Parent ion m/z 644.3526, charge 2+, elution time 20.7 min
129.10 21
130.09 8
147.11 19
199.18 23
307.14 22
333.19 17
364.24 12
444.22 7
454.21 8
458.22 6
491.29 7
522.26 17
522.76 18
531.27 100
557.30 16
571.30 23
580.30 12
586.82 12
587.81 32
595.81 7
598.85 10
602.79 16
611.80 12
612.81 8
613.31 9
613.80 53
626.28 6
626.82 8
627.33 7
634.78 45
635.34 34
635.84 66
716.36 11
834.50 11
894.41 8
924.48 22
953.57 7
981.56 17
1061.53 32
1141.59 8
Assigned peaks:
y1	147.11
y2	307.14
y3	454.21
y7	924.48
y8	1061.53
y8^2	531.27
y9^2	587.81
b3	364.24
b7	834.50
b8	981.56
b8^2	491.29
b9	1141.59
b9^2	571.30
y1-H2O	129.10
y1-NH3	130.09
y8-H2O^2	522.26
y8-NH3^2	522.76
a2	199.18
a8	953.57
parent-NH3^2	635.84
Rank 1: IIHTRVNFC[Carbamidomethyl]K
ID confidence: 0.99
Not ruled out: none
Modified residues: carbamidomethylation on C9
Chemical formula: C57H94N18O14S
Calculated monoisotopic mass: 1286.6918 Da
Mass error: -0.9 ppm
Intensity explained: 61%
Neutral mass: 1286.691 Da
Order not fixed by the main ion series: T4-N7

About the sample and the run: Experimental condition: run type: standard. Peptide fragmentation: HCD. Source: synthetic peptides.